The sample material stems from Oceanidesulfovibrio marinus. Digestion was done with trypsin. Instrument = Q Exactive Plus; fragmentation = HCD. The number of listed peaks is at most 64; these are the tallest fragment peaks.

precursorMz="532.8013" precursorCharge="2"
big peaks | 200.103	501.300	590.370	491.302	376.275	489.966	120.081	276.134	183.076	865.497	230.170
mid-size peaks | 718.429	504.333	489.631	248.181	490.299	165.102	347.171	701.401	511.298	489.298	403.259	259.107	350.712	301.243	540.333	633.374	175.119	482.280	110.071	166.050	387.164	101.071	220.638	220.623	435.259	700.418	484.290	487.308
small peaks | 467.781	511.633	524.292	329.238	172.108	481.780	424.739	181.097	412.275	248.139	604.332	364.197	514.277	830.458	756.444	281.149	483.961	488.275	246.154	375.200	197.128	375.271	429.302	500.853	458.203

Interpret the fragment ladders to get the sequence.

The precursor is at m/z 532.8013, its charge is 2+, and its neutral mass is 1063.588 Da.

y ions, from the C-terminus, starting at water plus a proton (19.018):
y1 376.275: +357.257 = K(+229.16)
y2 491.302: +115.027 = D
y3 590.370: +99.068 = V
y4 718.429: +128.059 = Q
y5 865.497: +147.068 = F
Whole peptide (MH+) minus the last y ion: 199.10 = tentatively A + Q, order unknown

b series (read from the N-terminus; start 1.007, a proton):
b2 200.103: +199.096 = tentatively A + Q, order unknown
b3 347.171: +147.068 = F

What the steps support is [199.096]FQVDK[+229.1629]; they leave the rest open.

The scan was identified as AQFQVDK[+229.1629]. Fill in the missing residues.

- AQ: calculated 199.096, observed 199.096
The whole peptide comes to 1063.586 Da, against 1063.588 measured.

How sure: 98%
Explained peaks: 376.275 (y1), 491.302 (y2), 590.370 (y3), 718.429 (y4), 865.497 (y5), 200.103 (b2), 347.171 (b3), 700.418 (y4-H2O), 701.401 (y4-NH3), 350.712 (y4-H2O^2), 424.739 (y5-NH3^2), 488.275 (y6-H2O^2), 183.076 (b2-NH3), 458.203 (b4-NH3), 172.108 (a2), 524.292 (parent-NH3^2), 248.139 (int(QF-CO)), 276.134 (int(QF)), 375.200 (int(FQV)), 101.071 (immonium Q), 120.081 (immonium F), 230.170 (cleaved tag)